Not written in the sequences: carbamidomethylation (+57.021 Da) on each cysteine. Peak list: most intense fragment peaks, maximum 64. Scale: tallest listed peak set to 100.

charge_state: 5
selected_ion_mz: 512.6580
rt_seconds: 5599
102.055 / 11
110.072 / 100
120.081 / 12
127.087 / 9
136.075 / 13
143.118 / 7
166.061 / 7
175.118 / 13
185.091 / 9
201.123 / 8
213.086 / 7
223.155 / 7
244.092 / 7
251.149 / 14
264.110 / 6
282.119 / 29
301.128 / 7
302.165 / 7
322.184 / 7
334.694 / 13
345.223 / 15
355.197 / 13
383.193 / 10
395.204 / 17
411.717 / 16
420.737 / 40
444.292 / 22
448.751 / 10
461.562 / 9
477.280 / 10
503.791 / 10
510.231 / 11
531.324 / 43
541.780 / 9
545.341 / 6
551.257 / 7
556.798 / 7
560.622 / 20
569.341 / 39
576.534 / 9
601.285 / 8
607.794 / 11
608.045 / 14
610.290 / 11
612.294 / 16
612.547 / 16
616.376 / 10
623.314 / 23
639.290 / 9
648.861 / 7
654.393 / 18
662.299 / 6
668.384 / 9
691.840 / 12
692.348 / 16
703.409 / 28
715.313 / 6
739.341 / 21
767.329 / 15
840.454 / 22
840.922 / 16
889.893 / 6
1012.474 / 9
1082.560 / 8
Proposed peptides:
#1 ISGHLDQEPSLHYADLDHSVLGR	99%
Modifications: none | Molecular formula: C111H171N33O37 | Theoretical neutral mass: 2558.2514 Da | Explained intensity: 44% | Bonds covered: 12 of 22 | Observed mass: 2558.254 Da
Peaks accounted for: 110.072 = imm(H), 531.324 = y5, 282.119 = internal SGH, 623.314 = b6, 444.292 = y4, 560.622 = y15(3+), 395.204 = b4, 692.348 = y12(2+)+i, 345.223 = y3, 136.075 = imm(Y), 334.694 = y6(2+), 175.118 = y1, 691.840 = y12(2+), 102.055 = imm(E), 448.751 = y8(2+), 668.384 = y6, 461.562 = y12(3+), 541.780 = y10(2+), 1082.560 = y10, 201.123 = b2, 264.110 = internal SGH-18

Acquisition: The specimen is from Mus musculus. Recorded for this sample: genotype: wild type; material: spleen; extract: integral membrane fraction (carbonate-extracted); time: adult. The protease used was trypsin.